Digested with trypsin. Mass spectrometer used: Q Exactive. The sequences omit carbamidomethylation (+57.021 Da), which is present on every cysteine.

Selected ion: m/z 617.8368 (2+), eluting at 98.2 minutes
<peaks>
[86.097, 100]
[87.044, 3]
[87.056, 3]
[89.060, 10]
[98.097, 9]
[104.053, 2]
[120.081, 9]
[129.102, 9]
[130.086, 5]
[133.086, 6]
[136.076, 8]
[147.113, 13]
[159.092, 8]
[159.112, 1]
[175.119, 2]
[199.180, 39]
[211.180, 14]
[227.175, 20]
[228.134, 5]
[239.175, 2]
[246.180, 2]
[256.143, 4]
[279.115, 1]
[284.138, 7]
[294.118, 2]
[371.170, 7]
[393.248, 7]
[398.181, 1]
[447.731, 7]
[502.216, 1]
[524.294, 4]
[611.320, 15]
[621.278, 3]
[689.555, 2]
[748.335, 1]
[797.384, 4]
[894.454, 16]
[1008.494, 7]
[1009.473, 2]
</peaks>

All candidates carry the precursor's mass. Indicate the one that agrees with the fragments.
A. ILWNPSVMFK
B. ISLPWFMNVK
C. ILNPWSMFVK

C

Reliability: 0.99
Fragment assignments:
86.097 immonium L/I
199.180 a2
227.175 b2
894.454 y7
611.320 y5
147.113 y1
129.102 y1-18
120.081 immonium F
159.092 immonium W
447.731 y7^2
284.138 int. PW
371.170 int. PWS
1008.494 y8
393.248 y3
228.134 int. LN
130.086 y1-17
524.294 y4
256.143 int. PW-28
87.056 immonium N
104.053 immonium M
246.180 y2
398.181 int. NPW
279.115 int. MF